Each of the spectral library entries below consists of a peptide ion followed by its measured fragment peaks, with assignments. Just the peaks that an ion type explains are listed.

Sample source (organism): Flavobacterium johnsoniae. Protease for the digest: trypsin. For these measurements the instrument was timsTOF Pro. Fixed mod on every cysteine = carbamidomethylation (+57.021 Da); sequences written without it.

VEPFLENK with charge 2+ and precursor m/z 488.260
- 201.125  25 (a2)
- 261.155  33 (y2)
- 390.196  59 (y3)
- 503.277  159 (y4)
- 650.351  209 (y5)
- 729.391  59 (y6-H2O)
- 747.401  999 (y6)
- 858.433  36 (y7-H2O)
- 876.452  14 (y7)
Conf.: 0.99